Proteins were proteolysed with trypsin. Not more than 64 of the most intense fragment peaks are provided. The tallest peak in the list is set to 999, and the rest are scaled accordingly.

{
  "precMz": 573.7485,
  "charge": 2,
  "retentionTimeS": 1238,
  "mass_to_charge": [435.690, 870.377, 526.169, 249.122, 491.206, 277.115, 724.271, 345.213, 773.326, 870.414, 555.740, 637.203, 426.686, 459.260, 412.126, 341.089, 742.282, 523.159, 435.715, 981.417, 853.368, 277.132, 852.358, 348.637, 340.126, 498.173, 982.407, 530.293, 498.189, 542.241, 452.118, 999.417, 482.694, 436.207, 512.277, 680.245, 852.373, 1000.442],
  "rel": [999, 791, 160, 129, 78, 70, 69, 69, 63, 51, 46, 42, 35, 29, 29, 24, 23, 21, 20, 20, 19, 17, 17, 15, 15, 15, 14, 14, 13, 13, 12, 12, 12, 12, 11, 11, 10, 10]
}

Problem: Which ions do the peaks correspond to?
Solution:
435.690,y7(2+)
870.377,y7
526.169,PY(ph)AN internal
249.122,a2
491.206,y8-H2O(2+)
277.115,b2
724.271,PY(ph)ANPT internal
345.213,y3
773.326,y6
426.686,y7-H2O(2+)
459.260,y4
412.126,PY(ph)A internal
341.089,PY(ph) internal
981.417,y8-H2O
852.358,y7-H2O
530.293,y5
999.417,y8
512.277,y5-H2O

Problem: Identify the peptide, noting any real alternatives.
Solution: FEPY(ph)ANPTK (0.99)